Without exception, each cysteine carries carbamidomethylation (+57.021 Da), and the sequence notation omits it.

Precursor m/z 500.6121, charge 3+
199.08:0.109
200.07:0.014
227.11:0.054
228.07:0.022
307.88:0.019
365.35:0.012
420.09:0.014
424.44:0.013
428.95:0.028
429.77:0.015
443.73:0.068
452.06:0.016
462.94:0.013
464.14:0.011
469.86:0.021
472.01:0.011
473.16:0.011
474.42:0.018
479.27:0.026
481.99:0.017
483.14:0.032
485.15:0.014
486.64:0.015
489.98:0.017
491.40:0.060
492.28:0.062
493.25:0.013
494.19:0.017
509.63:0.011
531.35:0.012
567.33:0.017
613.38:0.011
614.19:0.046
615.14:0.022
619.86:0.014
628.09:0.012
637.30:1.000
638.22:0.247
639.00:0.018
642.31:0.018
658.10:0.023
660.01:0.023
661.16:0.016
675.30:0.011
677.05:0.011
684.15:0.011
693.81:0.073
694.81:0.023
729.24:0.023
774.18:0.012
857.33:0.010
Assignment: LIGRPFSDPELQK
Confidence: confident
Not ruled out: -
Formula: C68H110N18O20
Monoisotopic mass: 1498.8144 Da
Mass error: +0.1 ppm
Backbone bonds with an ion: 5 of 12
Precursor neutral mass: 1498.814 Da
Assigned peaks:
614.19 → y5
729.24 → y6 +D
637.30 → y11^2
693.81 → y12^2 +I
227.11 → b2 +LI
443.73 → b8^2
492.28 → b9^2 +P
483.14 → b9-H2O^2
199.08 → a2
615.14 → y5 iso1

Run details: Digestion protease: trypsin. Fragmentation used: CID. Fragment tolerance: 0.5 m/z.